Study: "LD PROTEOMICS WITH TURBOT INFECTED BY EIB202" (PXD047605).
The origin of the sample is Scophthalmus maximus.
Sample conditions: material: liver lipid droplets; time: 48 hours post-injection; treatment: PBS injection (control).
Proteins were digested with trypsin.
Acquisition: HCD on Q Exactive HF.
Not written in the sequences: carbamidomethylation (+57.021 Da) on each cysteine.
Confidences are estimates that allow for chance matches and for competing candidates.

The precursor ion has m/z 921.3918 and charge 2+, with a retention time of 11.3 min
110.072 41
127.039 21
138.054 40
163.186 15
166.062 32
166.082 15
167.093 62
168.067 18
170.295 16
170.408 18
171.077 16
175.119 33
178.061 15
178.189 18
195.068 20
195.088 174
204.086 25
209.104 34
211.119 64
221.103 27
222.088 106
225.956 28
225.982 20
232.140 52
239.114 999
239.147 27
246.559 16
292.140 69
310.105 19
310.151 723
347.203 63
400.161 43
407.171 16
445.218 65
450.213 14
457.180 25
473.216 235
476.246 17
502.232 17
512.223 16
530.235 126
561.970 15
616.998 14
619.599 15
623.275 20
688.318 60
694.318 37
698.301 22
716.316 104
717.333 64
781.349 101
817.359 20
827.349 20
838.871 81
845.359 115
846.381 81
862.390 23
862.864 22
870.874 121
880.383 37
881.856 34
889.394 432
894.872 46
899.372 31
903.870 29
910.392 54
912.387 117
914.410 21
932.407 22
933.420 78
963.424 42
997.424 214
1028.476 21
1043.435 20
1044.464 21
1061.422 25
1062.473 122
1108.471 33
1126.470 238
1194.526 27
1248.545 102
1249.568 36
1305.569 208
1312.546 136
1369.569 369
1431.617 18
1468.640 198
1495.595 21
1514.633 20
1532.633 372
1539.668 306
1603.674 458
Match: THAYGWESESAM(ox)ETAR
Chance of being right: 99%
Mass error: +0.2 ppm
Explained intensity: 80%
Cleavages seen: 14 of 15
Residues whose order the peaks leave open: T14-A15
Fragment assignments: {"175.119": "y1 +R", "347.203": "y3 +TA", "476.246": "y4 +E", "623.275": "y5 +M(ox)", "694.318": "y6 +A", "781.349": "y7 +S", "910.392": "y8 +E", "997.424": "y9 +S", "1126.470": "y10 +E", "1312.546": "y11 +W", "1369.569": "y12 +G", "1532.633": "y13 +Y", "1603.674": "y14 +A", "870.874": "y15(2+) +H", "239.114": "b2 +TH", "310.151": "b3 +A", "473.216": "b4 +Y", "530.235": "b5 +G", "716.316": "b6 +W", "845.359": "b7 +E", "1061.422": "b9 +SE", "1495.595": "b13", "1062.473": "y10-CH4SO", "1248.545": "y11-CH4SO", "1305.569": "y12-CH4SO", "1468.640": "y13-CH4SO", "1514.633": "y13-H2O", "1539.668": "y14-CH4SO", "838.871": "y15-CH4SO(2+)", "221.103": "b2-H2O", "292.140": "b3-H2O", "512.223": "b5-H2O", "698.301": "b6-H2O", "827.349": "b7-H2O", "211.119": "a2", "445.218": "a4", "688.318": "a6", "817.359": "a7", "889.394": "precursor-CH4SO(2+)", "912.387": "precursor-H2O(2+)", "209.104": "int. HA", "407.171": "int. YGW", "110.072": "imm H"}